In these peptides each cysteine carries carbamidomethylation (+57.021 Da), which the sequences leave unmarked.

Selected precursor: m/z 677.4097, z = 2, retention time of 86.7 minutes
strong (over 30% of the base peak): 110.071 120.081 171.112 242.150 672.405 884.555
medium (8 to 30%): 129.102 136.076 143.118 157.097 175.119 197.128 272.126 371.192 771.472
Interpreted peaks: 672.405 y6; 884.555 y8; 242.150 b3; 171.112 b2; 371.192 b4; 771.472 y7; 197.128 internal VP; 272.126 internal AAE; 175.119 y1; 143.118 a2
First choice: VAAEVLVPISSIR
How sure: secure
Matched intensity: 72%
Residues the ladder does not order: V1-A2, P8-I12

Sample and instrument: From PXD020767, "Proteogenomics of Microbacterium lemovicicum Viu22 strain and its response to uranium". Sample: Microbacterium sp. LEw-1055. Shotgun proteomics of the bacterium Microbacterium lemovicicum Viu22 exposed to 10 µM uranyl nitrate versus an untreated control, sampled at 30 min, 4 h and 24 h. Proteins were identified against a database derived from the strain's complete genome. Conditions of this sample: strain: Viu22. Proteins were digested with trypsin. Data were collected on Q Exactive HF.